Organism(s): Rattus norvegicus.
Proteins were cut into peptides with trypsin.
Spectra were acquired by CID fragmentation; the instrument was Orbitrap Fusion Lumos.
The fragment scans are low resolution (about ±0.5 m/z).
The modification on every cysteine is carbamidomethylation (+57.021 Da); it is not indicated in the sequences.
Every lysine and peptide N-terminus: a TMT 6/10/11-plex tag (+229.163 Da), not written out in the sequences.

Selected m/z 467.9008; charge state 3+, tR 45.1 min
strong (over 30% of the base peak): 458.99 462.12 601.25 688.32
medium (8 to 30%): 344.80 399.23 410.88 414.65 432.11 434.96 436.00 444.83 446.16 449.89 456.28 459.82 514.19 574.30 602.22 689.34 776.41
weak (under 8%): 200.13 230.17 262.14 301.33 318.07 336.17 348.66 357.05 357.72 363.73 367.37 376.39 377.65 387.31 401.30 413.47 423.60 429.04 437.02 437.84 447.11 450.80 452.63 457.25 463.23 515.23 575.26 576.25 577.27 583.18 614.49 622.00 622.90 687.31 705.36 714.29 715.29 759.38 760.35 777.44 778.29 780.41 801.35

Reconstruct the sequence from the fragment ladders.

The precursor's neutral mass is 1400.681 Da, given m/z 467.9008 and charge 3+.

Starting from water plus a proton (19.018), the y series reads from the C-terminus:
y2 262.14: +243.12 = a gap that fits D + Q, or E + N, or G + W, or R + S (order open)
y3 399.23: +137.09 = H
y4 514.19: +114.96 = D
y5 601.25: +87.06 = S
y6 714.29: +113.04 = L/I
The gap from the last y ion to the whole peptide (MH+) is 687.40, which corresponds to a gap that fits K(+229.16) + T, after taking off the terminal +229.16 (order open)

b ions: N-terminus first, starting mass one proton (1.007):
b2 446.16: +445.15 = a gap that fits D + T, or E + S, after taking off the terminal +229.16 (order open)
b3 574.30: +128.14 = Q
b4 688.32: +114.02 = N
b5 801.35: +113.03 = L/I

Putting the steps together: <gap 445.15>QNLSDH<gap 243.12>. This is not a full sequence. Any L could be I.

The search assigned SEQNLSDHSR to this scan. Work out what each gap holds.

(tmt)-SE accounts for the 445.15 gap (calc. 445.238).
SR accounts for the 243.12 gap (calc. 243.133).
Whole peptide: calculated 1400.685 Da, measured 1400.681.

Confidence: 99%
What each peak is: y2 (262.14) | y3 (399.23) | y4 (514.19) | y5 (601.25) | y6 (714.29) | y6++ (357.72) | y7++ (414.65) | b2 (446.16) | b3 (574.30) | b4 (688.32) | b4++ (344.80) | b5 (801.35) | b6++ (444.83) | parent-H2O+++ (462.12) | b2 M+1 (447.11) | y4 M+1 (515.23) | b3 M+1 (575.26) | y5 M+1 (602.22) | b4 M+1 (689.34) | y6 M+1 (715.29)